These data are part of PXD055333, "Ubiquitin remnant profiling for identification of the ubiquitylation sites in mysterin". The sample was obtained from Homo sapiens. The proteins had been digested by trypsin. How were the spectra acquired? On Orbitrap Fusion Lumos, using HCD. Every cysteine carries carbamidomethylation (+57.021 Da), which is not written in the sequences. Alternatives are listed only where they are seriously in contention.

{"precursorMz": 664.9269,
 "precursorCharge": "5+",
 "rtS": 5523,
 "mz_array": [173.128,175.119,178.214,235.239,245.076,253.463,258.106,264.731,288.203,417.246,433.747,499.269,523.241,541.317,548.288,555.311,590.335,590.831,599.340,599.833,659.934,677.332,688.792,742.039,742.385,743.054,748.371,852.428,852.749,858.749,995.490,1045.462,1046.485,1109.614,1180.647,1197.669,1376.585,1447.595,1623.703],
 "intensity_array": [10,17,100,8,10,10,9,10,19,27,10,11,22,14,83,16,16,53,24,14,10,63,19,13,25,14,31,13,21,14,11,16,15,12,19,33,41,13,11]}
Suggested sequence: QEK(gg)RPLFLAPDFDRWLDESDAEMELR - 90%
Calculated mass: 3319.5932 Da; Explained intensity: 50%; Taxon: Homo sapiens
Peak assignments: 548.288 is y4, 677.332 is y5, 590.831 is b9-NH3^2, 1197.669 is b9, 748.371 is y6, 417.246 is y3, 599.340 is b9^2, 1180.647 is b9-NH3, 288.203 is y2, 175.119 is y1, 555.311 is b8-NH3^2, 590.335 is b9-H2O^2, 1109.614 is b8-NH3, 245.076 is internal-DE, 433.747 is b6^2, 258.106 is b2